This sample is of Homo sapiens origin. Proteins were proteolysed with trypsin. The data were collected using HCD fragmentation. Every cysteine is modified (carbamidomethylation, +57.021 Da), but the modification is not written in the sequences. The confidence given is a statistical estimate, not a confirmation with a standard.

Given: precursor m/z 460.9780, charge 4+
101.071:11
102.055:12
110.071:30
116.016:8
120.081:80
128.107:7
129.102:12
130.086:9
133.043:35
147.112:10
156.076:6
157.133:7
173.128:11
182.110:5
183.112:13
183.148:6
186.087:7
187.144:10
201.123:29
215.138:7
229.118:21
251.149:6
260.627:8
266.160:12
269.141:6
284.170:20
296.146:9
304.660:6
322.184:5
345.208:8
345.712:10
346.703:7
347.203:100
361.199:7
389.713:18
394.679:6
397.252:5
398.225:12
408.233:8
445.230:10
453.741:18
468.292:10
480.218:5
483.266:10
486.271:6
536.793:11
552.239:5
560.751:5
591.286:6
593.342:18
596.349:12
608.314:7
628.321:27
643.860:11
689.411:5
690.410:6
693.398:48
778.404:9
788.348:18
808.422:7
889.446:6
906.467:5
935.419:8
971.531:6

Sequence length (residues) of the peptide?
The peptide has 16 residues.

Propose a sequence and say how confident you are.
KAAHEALGQFCCALHK
ID confidence: 0.99

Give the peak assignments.
101.071: Q immonium | 102.055: E immonium | 110.071: H immonium | 120.081: F immonium | 129.102: y1-H2O | 130.086: y1-NH3 | 133.043: C(cam) immonium | 147.112: y1 | 183.112: b2-NH3 | 186.087: int. GQ | 251.149: int. LH | 260.627: b5-NH3 2+ | 266.160: y2-H2O | 269.141: b5 2+ | 284.170: y2 | 296.146: b6-NH3 2+ | 304.660: b6 2+ | 322.184: int. ALH | 361.199: b7 2+ | 389.713: b8 2+ | 394.679: y6 2+ | 397.252: y3 | 408.233: b4 | 445.230: b9-NH3 2+ | 453.741: b9 2+ | 468.292: y4 | 552.239: y9-NH3 2+ | 560.751: y9 2+ | 591.286: b6-NH3 | 608.314: b6 | 628.321: y5 | 788.348: y6 | 889.446: b9-NH3 | 906.467: b9 | 935.419: y7